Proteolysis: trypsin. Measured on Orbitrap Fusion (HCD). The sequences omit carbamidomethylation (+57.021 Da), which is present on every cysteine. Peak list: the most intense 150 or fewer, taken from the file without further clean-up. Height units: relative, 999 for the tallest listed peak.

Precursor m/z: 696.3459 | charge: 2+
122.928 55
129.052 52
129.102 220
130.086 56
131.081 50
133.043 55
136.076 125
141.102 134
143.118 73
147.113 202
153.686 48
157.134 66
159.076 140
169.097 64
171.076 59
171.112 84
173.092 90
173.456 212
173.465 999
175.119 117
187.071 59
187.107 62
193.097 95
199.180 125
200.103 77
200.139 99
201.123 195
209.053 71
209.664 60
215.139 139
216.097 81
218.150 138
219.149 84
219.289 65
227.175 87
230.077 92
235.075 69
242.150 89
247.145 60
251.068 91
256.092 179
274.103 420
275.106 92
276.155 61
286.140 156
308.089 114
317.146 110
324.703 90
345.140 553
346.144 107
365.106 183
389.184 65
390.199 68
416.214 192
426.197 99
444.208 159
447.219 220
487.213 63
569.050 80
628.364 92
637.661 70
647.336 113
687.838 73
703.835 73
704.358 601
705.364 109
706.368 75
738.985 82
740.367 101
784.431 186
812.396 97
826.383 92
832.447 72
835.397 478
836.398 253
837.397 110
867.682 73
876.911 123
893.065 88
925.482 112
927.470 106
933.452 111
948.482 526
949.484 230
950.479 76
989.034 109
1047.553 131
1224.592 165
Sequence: ASDAVLMGSIGGDAK - 0.99
Formula: C57H98N16O22S | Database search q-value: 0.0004 | Measured neutral mass: 1390.677 Da
Annotation: y1-18 (129.10) | y1-17 (130.09) | a2 (131.08) | int. AV-28 (143.12) | y1 (147.11) | b2 (159.08) | int. AV (171.11) | int. DA (187.07) | y2-18 (200.14) | y2-17 (201.12) | y2 (218.15) | int. GGD (230.08) | b3-18 (256.09) | b3 (274.10) | b3 M+1 (275.11) | int. DAV (286.14) | a4 (317.15) | b4 (345.14) | b4 M+1 (346.14) | int. LMGS (389.18) | y4 (390.20) | a5 (416.21) | b5-18 (426.20) | b5 (444.21) | y5 (447.22) | y7 (647.34) | precursor-17^2 (687.84) | y8 (704.36) | y8 M+1 (705.36) | y8 M+2 (706.37) | y9 (835.40) | y9 M+1 (836.40) | y9 M+2 (837.40) | y10 (948.48) | y10 M+1 (949.48) | y10 M+2 (950.48) | y11 (1047.55)